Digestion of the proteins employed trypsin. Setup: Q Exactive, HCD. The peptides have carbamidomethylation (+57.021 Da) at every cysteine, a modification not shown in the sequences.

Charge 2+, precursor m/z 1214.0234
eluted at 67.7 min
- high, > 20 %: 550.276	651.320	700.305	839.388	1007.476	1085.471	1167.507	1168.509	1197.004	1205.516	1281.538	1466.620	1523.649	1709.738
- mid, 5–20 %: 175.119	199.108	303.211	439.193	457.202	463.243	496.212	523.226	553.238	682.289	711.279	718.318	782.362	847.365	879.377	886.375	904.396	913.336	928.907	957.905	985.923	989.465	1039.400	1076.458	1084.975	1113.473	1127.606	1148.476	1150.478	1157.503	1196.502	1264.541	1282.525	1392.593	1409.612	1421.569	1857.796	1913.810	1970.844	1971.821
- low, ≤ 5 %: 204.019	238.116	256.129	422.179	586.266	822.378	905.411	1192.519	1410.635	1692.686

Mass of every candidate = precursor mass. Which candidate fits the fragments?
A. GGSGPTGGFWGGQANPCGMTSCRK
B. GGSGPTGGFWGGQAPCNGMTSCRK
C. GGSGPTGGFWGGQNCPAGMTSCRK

C, sequence GGSGPTGGFWGGQNCPAGMTSCRK. Counting the matched b and y ions gives 20 for A, 20 for B and 22 for C.

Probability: 0.99
Annotation:
199.108: int. PT
238.116: int. GPT-H2O
256.129: int. GPT
303.211: y2
439.193: b6-H2O
457.202: b6
463.243: y3
496.212: b7-H2O
550.276: y4
553.238: b8-H2O
651.320: y5
700.305: b9-H2O
718.318: b9
782.362: y6
839.388: y7
886.375: b10-H2O
904.396: b10
928.907: y16++
985.923: y18++
989.465: y9-H2O
1007.476: y9
1076.458: y20-NH3++
1084.975: y20++
1085.471: y20++ iso1
1113.473: y21++
1148.476: y22-NH3++
1150.478: y10-NH3
1167.507: y10
1168.509: y10 iso1
1205.516: prec-NH3++
1264.541: y11-NH3
1281.538: y11
1392.593: y12-NH3
1409.612: y12
1466.620: y13
1523.649: y14
1692.686: y15-NH3
1709.738: y15
1913.810: y17
1970.844: y18